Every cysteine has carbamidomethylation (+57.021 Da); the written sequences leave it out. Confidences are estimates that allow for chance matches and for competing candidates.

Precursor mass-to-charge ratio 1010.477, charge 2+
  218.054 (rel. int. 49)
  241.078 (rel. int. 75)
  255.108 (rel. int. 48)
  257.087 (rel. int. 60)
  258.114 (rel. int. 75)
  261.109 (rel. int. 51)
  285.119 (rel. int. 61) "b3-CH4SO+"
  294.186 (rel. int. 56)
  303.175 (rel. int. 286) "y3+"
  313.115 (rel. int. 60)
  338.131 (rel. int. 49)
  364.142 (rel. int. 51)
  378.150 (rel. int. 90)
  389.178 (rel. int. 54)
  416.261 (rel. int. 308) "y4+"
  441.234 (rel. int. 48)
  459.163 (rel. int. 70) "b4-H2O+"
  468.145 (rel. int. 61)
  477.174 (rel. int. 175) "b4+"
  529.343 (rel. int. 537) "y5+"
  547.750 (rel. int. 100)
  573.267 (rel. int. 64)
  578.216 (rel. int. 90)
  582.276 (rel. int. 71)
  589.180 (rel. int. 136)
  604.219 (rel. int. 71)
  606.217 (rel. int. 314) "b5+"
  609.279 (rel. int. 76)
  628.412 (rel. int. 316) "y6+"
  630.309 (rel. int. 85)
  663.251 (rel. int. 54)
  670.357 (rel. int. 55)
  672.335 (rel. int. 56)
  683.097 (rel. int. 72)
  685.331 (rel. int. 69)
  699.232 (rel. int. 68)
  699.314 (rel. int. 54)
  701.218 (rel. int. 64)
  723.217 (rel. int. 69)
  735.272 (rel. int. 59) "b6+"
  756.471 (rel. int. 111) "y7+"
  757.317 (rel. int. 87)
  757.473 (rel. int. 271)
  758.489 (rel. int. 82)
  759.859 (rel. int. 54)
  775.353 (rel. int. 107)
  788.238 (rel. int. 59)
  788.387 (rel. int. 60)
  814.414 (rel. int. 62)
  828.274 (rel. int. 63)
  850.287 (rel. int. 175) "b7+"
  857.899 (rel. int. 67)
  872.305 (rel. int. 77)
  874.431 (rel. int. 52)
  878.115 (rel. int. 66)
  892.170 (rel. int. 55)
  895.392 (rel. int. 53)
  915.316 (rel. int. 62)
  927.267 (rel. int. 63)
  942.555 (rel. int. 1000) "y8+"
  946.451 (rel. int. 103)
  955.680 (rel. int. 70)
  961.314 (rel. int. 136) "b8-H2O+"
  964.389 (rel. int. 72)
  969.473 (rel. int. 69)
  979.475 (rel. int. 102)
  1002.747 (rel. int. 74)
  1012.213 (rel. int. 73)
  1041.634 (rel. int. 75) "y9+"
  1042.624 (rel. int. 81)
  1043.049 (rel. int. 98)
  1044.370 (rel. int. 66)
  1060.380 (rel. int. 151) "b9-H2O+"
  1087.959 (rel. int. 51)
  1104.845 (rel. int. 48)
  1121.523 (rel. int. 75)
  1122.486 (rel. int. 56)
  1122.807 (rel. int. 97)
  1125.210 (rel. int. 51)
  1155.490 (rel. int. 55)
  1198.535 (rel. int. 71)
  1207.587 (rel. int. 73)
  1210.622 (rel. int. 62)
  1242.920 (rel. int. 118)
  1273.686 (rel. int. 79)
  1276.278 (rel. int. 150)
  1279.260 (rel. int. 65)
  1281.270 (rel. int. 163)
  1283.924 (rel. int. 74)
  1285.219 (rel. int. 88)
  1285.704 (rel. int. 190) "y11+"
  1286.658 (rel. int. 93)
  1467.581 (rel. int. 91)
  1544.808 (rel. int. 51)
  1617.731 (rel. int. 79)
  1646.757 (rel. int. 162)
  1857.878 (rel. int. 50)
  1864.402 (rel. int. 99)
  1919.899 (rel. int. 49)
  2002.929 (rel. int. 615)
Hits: {"M(+15.99)NSQEEDEVWQVIIGAR": 0.99}
Modifications: oxidation on M1
Chemical formula: C85H134N24O31S
Monoisotopic mass: 2018.9368 Da
Matched intensity: 37%
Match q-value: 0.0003
Neutral mass: 2018.939 Da

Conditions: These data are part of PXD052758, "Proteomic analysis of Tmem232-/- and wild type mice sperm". Organism(s): Mus musculus. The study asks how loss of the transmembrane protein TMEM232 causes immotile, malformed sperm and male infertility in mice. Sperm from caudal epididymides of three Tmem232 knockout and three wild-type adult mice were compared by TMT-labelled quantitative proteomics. Conditions of this sample: material: sperm from caudal epididymis; time: 8 weeks old; multiplexed genotypes: Tmem232 knockout and wild type. Peptides were produced with trypsin as the protease. Acquisition was done on timsTOF Pro. Charge deconvolution was applied to those fragments whose charge was readable.